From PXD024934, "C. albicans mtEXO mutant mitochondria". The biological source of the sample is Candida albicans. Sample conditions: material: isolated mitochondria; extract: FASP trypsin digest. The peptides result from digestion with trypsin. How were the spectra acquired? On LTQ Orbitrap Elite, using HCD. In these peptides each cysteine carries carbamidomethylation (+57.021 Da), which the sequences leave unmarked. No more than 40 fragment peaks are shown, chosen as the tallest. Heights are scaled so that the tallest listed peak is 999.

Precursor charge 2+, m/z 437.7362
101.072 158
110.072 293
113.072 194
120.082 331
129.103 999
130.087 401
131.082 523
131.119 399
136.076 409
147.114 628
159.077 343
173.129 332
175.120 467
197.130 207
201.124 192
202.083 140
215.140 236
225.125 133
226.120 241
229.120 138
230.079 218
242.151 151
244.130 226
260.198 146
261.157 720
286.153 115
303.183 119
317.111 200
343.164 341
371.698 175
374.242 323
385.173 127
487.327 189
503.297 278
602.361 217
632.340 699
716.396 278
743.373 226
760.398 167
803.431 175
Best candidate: ASNDLINK (99%)
Elemental formula: C36H63N11O14
Matched intensity: 45%
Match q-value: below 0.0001
Protein: Mitochondrial outer membrane protein porin (POR1, P83781)
Organism: Candida albicans
Precursor neutral mass: 873.458 Da
Stretches of unproven order: N3-D4
Peak labels:
101.072 158 unknown
110.072 293 unknown
113.072 194 unknown
120.082 331 unknown
129.103 999 y1-H2O
130.087 401 y1-NH3
131.082 523 a2
131.119 399 unknown
136.076 409 unknown
147.114 628 y1
159.077 343 b2
173.129 332 unknown
175.120 467 unknown
197.130 207 unknown
201.124 192 unknown
202.083 140 unknown
215.140 236 unknown
225.125 133 unknown
226.120 241 unknown
229.120 138 unknown
230.079 218 unknown
242.151 151 unknown
244.130 226 y2-NH3
260.198 146 unknown
261.157 720 y2
286.153 115 unknown
303.183 119 unknown
317.111 200 internal-SND
343.164 341 internal-NDL
371.698 175 unknown
374.242 323 y3
385.173 127 unknown
487.327 189 y4
503.297 278 unknown
602.361 217 unknown
632.340 699 unknown
716.396 278 y6
743.373 226 unknown
760.398 167 unknown
803.431 175 y7